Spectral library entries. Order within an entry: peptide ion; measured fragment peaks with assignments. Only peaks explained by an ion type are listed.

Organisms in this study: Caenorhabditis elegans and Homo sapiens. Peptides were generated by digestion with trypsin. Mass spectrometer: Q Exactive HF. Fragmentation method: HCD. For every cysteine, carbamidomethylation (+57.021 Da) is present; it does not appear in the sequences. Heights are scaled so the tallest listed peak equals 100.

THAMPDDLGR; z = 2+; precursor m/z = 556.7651
mz: 86.097, int: 85 L/I immonium; mz: 110.072, int: 61 H immonium; mz: 158.093, int: 12 y1-17; mz: 175.119, int: 50 y1; mz: 239.114, int: 100 b2; mz: 310.150, int: 60 b3; mz: 345.224, int: 37 y3; mz: 441.196, int: 13 b4; mz: 460.254, int: 21 y4; mz: 672.332, int: 46 y6
mz: 803.375, int: 29 y7; mz: 874.414, int: 68 y8
Conf.: 99%

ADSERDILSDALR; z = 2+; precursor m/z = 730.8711
mz: 102.056, int: 17 E immonium; mz: 158.092, int: 10 y1-17; mz: 175.119, int: 62 y1; mz: 187.072, int: 16 b2; mz: 271.177, int: 8 y2-17; mz: 300.156, int: 12 internal-DAL; mz: 359.240, int: 69 y3; mz: 529.802, int: 14 y9(2+); mz: 637.839, int: 100 y11(2+); mz: 721.865, int: 8 precursor-18(2+)
mz: 902.496, int: 12 y8; mz: 1102.502, int: 32 b10; mz: 1173.536, int: 10 b11
Conf.: 99%

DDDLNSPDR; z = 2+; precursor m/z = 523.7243
mz: 86.097, int: 33 L/I immonium; mz: 88.040, int: 30 a1; mz: 112.088, int: 3 R-17 immonium; mz: 158.093, int: 4 y1-17; mz: 175.119, int: 60 y1; mz: 201.124, int: 24 internal-DL-28; mz: 202.083, int: 5 internal-NS; mz: 203.066, int: 52 a2; mz: 213.051, int: 5 b2-18; mz: 213.088, int: 2 internal-PD
mz: 228.134, int: 3 internal-LN; mz: 229.119, int: 7 internal-DL; mz: 231.061, int: 83 b2; mz: 273.119, int: 5 y2-17; mz: 290.146, int: 6 y2; mz: 328.079, int: 18 b3-18; mz: 346.088, int: 100 b3; mz: 370.172, int: 18 y3-17; mz: 387.198, int: 41 y3; mz: 431.179, int: 2 a4
mz: 456.221, int: 4 y4-18; mz: 457.205, int: 8 y4-17; mz: 459.173, int: 3 b4; mz: 474.231, int: 57 y4; mz: 570.267, int: 11 y5-18; mz: 571.247, int: 27 y5-17; mz: 588.275, int: 99 y5; mz: 684.328, int: 6 y6-17; mz: 701.359, int: 32 y6; mz: 799.357, int: 4 y7-17
mz: 816.392, int: 24 y7
Conf.: 99%

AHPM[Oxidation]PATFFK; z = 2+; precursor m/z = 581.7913
mz: 84.081, int: 13 K-17 immonium; mz: 110.072, int: 30 H immonium; mz: 120.081, int: 36 F immonium; mz: 129.102, int: 27 y1-18; mz: 130.087, int: 16 y1-17; mz: 147.113, int: 42 y1; mz: 181.110, int: 34 a2; mz: 209.104, int: 100 b2; mz: 252.134, int: 5 internal-PAT-18; mz: 270.146, int: 4 internal-PAT
mz: 294.182, int: 9 y2; mz: 306.158, int: 6 b3; mz: 413.185, int: 6 internal-PM[Oxidation]PA; mz: 417.214, int: 12 internal-PATF; mz: 441.251, int: 5 y3; mz: 477.742, int: 8 y8(2+); mz: 542.298, int: 4 y4; mz: 710.389, int: 32 y6; mz: 890.479, int: 26 y8-64; mz: 954.476, int: 12 y8
Conf.: 99%

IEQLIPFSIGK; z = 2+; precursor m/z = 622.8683
mz: 86.097, int: 100 L/I immonium; mz: 101.071, int: 20 Q immonium; mz: 102.055, int: 5 E immonium; mz: 120.081, int: 15 F immonium; mz: 129.102, int: 10 y1-18; mz: 130.087, int: 4 y1-17; mz: 147.113, int: 9 y1; mz: 173.128, int: 3 internal-SI-28; mz: 186.124, int: 3 y2-18; mz: 199.181, int: 3 internal-LI-28
mz: 201.124, int: 3 internal-SI; mz: 204.134, int: 13 y2; mz: 214.155, int: 8 internal-QL-28; mz: 215.139, int: 31 a2; mz: 217.133, int: 5 internal-PF-28; mz: 227.175, int: 4 internal-LI; mz: 240.098, int: 6 internal-EQ-18; mz: 242.150, int: 10 internal-QL; mz: 243.134, int: 20 b2; mz: 245.128, int: 7 internal-PF
mz: 258.108, int: 8 internal-EQ; mz: 314.149, int: 10 internal-PFS-18; mz: 317.219, int: 7 y3; mz: 324.688, int: 7 y6(2+); mz: 332.161, int: 17 internal-PFS; mz: 353.182, int: 10 b3-18; mz: 355.234, int: 6 internal-QLI; mz: 371.192, int: 34 b3; mz: 404.250, int: 15 y4; mz: 445.245, int: 6 internal-IPFS
mz: 484.275, int: 8 b4; mz: 492.797, int: 6 y9-18(2+); mz: 551.318, int: 4 y5; mz: 630.366, int: 4 y6-18; mz: 648.372, int: 66 y6; mz: 761.453, int: 12 y7; mz: 874.533, int: 5 y8; mz: 985.572, int: 3 y9-17
Conf.: 99%